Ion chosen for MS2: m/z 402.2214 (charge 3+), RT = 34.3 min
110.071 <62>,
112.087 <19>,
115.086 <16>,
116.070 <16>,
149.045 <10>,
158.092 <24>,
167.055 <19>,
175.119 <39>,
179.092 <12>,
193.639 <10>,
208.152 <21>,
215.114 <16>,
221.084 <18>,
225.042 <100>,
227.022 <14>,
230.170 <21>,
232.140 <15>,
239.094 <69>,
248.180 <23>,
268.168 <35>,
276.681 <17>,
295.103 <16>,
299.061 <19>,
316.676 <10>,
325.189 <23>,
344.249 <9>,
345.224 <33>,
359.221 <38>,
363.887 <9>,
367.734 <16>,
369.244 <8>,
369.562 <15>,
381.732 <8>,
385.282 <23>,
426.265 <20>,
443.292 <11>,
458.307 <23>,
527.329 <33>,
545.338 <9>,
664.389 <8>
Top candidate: (tmt)-RGHS(ph)LLGR (prob. 99%)
Formula: C45[13C]4H87N17[15N]O15P
Calculated mass: 1203.6440 Da
Bonds covered: 6 of 7
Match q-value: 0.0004
Protein's organism: Homo sapiens
Fragment matches:
- 110.071: H immonium
- 175.119: y(1)
- 527.329: y(5)-H3PO4
- 345.224: y(3)
- 158.092: y(1)-NH3
- 325.189: b(4)-H3PO4^2+
- 458.307: y(4)
- 230.170: cleaved tag
- 426.265: b(2)-NH3
- 112.087: R-NH3 immonium
- 215.114: y(2)-NH3
- 369.562: prec-H3PO4^3+
- 232.140: y(2)
- 443.292: b(2)
- 193.639: b(1)^2+
- 381.732: b(5)-H3PO4^2+
- 664.389: y(6)-H3PO4

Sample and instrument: Sample organism: Homo sapiens. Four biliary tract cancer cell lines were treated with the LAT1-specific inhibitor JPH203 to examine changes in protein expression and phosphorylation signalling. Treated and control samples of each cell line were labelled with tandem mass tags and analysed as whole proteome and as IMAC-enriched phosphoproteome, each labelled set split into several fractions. The enzyme used for digestion was trypsin. Acquisition was done on Q Exactive.